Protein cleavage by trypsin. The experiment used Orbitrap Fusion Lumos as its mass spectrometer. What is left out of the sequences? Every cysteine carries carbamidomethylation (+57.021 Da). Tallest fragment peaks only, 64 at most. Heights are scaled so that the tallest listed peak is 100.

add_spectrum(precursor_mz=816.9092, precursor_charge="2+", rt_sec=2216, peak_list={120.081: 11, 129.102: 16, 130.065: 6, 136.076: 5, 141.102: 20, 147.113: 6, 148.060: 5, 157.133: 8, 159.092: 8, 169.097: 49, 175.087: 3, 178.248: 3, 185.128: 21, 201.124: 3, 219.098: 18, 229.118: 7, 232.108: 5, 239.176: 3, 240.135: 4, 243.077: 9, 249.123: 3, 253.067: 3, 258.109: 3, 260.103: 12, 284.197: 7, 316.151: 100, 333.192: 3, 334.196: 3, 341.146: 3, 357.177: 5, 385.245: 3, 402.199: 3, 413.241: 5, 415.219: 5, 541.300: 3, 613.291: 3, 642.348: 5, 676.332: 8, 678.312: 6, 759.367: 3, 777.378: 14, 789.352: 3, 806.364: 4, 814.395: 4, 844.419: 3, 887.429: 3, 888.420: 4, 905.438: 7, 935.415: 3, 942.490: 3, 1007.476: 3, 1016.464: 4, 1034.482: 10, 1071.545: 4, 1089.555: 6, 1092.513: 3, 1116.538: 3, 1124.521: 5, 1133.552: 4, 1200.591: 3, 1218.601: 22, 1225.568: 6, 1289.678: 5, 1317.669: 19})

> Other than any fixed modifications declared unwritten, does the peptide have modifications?
Nope.

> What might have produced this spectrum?
ALVEQTGDKFEVPAE
Confidence: firm
Alternatives: none

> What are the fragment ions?
- y1, 148.060
- y2, 219.098
- y3, 316.151
- y4, 415.219
- y10, 1092.513
- b2, 185.128
- b3, 284.197
- b4, 413.241
- b5, 541.300
- b6, 642.348
- b8, 814.395
- b9, 942.490
- b10, 1089.555
- b11, 1218.601
- b12, 1317.669
- b10-18, 1071.545
- b11-18, 1200.591
- a2, 157.133
- a4, 385.245
- a12, 1289.678
- internal-PA-28, 141.102
- internal-PA, 169.097
- internal-VE-28, 201.124
- internal-VE, 229.118
- internal-EQ, 258.109
- internal-VEQ, 357.177
- internal-TGDK, 402.199
- Imm-F, 120.081